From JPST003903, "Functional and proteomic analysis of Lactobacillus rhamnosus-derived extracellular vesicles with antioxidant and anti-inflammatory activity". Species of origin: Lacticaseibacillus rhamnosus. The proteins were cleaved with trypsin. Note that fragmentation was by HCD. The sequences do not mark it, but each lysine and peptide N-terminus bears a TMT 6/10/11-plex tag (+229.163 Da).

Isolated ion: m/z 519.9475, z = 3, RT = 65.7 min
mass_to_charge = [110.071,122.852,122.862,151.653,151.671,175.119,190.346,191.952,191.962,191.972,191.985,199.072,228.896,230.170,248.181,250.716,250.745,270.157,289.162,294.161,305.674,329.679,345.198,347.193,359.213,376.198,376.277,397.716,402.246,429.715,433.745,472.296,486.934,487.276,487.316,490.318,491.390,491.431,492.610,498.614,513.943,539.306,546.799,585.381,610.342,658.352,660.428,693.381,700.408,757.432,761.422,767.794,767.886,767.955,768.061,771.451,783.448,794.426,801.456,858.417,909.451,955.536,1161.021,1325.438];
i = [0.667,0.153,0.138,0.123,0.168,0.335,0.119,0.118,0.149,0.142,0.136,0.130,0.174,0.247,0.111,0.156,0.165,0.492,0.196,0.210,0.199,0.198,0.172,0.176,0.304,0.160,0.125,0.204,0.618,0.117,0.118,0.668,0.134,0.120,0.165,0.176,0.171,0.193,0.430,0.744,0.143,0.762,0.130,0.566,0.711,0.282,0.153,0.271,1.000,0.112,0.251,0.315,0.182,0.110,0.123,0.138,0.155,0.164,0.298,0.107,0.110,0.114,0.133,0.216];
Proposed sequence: ELLDTM[+15.9949]AHLNR, 0.99
Modified residues: oxidation on M6
Molecular formula: C63[13C]4H113N18[15N]O21S
Calculated mass: 1556.8184 Da
Matched intensity: 57%
Bond coverage: 10 of 10
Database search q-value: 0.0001
Identified fragments:
- imm H, 110.071
- y(1), 175.119
- whole tag, 230.170
- y(4)(2+), 270.157
- y(2), 289.162
- y(5)(2+), 305.674
- b(1), 359.213
- y(7)-CH4SO(2+), 397.716
- y(3), 402.246
- y(7)(2+), 429.715
- b(2), 472.296
- prec-CH4SO(3+), 498.614
- prec-H2O(3+), 513.943
- y(4), 539.306
- b(3), 585.381
- y(5), 610.342
- y(6)-CH4SO, 693.381
- b(4), 700.408
- b(5)-H2O, 783.448
- y(7)-CH4SO, 794.426
- b(5), 801.456
- y(8)-CH4SO, 909.451
- b(7)-CH4SO, 955.536